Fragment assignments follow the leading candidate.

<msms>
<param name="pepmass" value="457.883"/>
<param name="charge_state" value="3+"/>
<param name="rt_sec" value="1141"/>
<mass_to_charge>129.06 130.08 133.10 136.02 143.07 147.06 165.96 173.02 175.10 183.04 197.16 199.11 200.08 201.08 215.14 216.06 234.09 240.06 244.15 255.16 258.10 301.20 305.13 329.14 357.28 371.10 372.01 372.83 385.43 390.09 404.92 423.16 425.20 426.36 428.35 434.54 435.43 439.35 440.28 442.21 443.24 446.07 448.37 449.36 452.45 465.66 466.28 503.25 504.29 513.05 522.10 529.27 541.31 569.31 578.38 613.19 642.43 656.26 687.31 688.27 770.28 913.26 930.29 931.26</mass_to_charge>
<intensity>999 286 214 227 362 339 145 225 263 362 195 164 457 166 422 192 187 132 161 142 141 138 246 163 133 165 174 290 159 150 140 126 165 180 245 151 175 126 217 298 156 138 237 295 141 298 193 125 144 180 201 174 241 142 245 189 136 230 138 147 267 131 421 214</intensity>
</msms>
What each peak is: 147.06 (y1), 234.09 (y2), 305.13 (y3), 541.31 (y5), 656.26 (y6), 770.28 (y7), 200.08 (b2), 329.14 (b3), 613.19 (b11^2), 129.06 (y1-H2O), 183.04 (b2-NH3), 425.20 (b4-NH3 or y4-NH3), 442.21 (y4 or b4), 465.66 (y8^2 or b8^2), 930.29 (y8 or b8)
Putative peptide: AQEIC[Carbamidomethyl]NDVHASK
Conf.: 0.99
Modified residues: carbamidomethylation on C5; Molecular formula: C55H90N18O21S; Calculated monoisotopic mass: 1370.6249 Da; Intensity explained: 35%; Cleavages seen: 8 of 11; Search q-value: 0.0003; Protein match: 14-3-3 domain-containing protein (A0A913XG26); Protein positions: 157-168; Protein's organism: Exaiptasia diaphana; Order not shown by the fragments: A1-Q2, I4-C5, V8-H9

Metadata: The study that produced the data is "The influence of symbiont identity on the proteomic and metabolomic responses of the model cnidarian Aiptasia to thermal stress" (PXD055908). The sample was prepared from Exaiptasia diaphana. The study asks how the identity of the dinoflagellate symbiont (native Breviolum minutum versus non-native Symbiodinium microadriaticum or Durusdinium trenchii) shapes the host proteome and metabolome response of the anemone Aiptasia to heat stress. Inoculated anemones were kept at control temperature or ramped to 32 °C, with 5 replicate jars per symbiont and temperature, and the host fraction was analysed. Sample conditions: material: host tissue fraction (symbionts removed). Protease used: trypsin. Tandem mass spectra were obtained on Orbitrap Fusion Lumos by means of HCD fragmentation. MS2 resolution: low (0.5 m/z tolerance).